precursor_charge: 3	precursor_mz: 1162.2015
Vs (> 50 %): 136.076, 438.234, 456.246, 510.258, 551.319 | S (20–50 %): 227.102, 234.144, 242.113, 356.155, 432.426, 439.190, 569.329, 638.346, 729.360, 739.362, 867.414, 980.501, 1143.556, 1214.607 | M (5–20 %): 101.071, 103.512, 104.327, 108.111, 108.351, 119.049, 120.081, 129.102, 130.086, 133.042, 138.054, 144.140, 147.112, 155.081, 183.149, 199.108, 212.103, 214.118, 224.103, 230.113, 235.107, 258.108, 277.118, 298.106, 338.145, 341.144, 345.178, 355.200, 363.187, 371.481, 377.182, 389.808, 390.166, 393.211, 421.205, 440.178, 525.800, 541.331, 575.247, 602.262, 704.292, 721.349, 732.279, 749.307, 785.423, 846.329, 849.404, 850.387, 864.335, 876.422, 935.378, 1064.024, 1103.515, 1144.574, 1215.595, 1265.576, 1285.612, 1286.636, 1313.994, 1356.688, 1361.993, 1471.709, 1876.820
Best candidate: (cam)-SPLTIC(cam)FPEYPGSNTYEDAAAYIQTQFESK (likely, 75%)
Observed mass: 3483.583 Da
Annotated peaks:
101.071 imm. Q
120.081 imm. F
129.102 y(1)-H2O
130.086 y(1)-NH3
133.042 imm. C(cam)
136.076 imm. Y
147.112 y(1)
155.081 internal PG
199.108 internal PE-CO
212.103 internal QT-H2O
214.118 a(2)
224.103 b(2)-H2O
227.102 internal PE
230.113 internal QT
234.144 y(2)
235.107 internal AY
242.113 b(2)
258.108 internal DAA
277.118 internal FE
345.178 y(3)-H2O
355.200 b(3)
356.155 internal PGSN
363.187 y(3)
377.182 internal TQF
390.166 internal PEY
438.234 b(4)-H2O
456.246 b(4)
510.258 y(4)
541.331 a(5)
551.319 b(5)-H2O
569.329 b(5)
721.349 y(6)-H2O
729.360 b(6)
739.362 y(6)
849.404 y(7)-H2O
850.387 y(7)-NH3
867.414 y(7)
876.422 b(7)
980.501 y(8)
1143.556 y(9)
1214.607 y(10)
1265.576 b(10)
1356.688 y(12)
1471.709 y(13)

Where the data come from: Taxonomy: Mus musculus. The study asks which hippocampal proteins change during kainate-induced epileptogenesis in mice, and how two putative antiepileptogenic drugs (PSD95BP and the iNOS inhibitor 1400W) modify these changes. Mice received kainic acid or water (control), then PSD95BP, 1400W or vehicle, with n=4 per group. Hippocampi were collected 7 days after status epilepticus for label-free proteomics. The sample: strain: C57BL/6J; material: hippocampus; time: 7 days after status epilepticus induction. Digestion protease: trypsin. Instrument of acquisition: Q Exactive.